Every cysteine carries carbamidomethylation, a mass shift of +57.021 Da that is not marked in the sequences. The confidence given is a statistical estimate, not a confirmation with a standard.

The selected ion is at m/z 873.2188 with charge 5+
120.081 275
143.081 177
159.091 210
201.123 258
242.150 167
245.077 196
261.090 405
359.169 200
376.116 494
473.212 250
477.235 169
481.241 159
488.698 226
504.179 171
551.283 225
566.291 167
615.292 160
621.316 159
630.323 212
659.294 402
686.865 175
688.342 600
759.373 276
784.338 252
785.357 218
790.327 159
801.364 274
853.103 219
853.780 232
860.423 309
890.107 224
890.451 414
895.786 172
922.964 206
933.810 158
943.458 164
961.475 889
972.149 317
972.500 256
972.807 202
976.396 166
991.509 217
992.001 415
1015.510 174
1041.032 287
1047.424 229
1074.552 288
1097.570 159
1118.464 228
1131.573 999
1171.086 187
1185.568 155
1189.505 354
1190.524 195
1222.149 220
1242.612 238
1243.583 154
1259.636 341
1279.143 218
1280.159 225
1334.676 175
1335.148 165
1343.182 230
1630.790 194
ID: AAPFNNWMEGAMEDLQDTFIVHTIEEIQGLTTAHEQFK (0.99)
PTMs: none
Formula: C194H289N49O62S2
Calculated mass: 4361.0409 Da
Share of listed intensity explained: 70%
Bonds covered: 21 of 37
Neutral mass: 4361.058 Da
Stretches of unproven order: P3-N6, M8-G10, M12-L15, D17-F19, T23-I24, E35-K38
Fragment annotation: [(551.283, "y4"), (688.342, "y5"), (759.373, "y6"), (860.423, "y7"), (961.475, "y8"), (481.241, "y8²⁺"), (1074.552, "y9"), (1131.573, "y10"), (566.291, "y10²⁺"), (1259.636, "y11"), (630.323, "y11²⁺"), (686.865, "y12²⁺"), (1630.790, "y14"), (922.964, "y16²⁺"), (991.509, "y17²⁺"), (1041.032, "y18²⁺"), (1097.570, "y19²⁺"), (1279.143, "y22²⁺"), (853.103, "y22³⁺"), (1343.182, "y23²⁺"), (895.786, "y23³⁺"), (143.081, "b2"), (615.292, "b6"), (801.364, "b7"), (1118.464, "b10"), (1189.505, "b11"), (943.458, "y8-H2O"), (1242.612, "y11-NH3"), (621.316, "y11-H2O²⁺"), (1334.676, "y23-NH3²⁺"), (784.338, "b7-NH3"), (242.150, "internal LQ"), (245.077, "internal ED"), (261.090, "internal ME"), (359.169, "internal PFN"), (376.116, "internal MED"), (473.212, "internal PFNN"), (477.235, "internal DTFI"), (659.294, "internal PFNNW"), (790.327, "internal PFNNWM"), (120.081, "immonium F"), (159.091, "immonium W")]

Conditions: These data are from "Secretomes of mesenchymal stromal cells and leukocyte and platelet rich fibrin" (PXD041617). organism=Homo sapiens. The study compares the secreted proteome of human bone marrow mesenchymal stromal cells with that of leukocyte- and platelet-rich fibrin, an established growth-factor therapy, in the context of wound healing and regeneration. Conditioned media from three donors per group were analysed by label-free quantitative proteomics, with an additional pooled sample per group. Experimental condition: material: L-PRF conditioned medium; extract: conditioned medium, 3 kDa ultrafiltration. Digestion enzyme: trypsin. Spectra were acquired by HCD fragmentation; the instrument was LTQ Orbitrap Elite.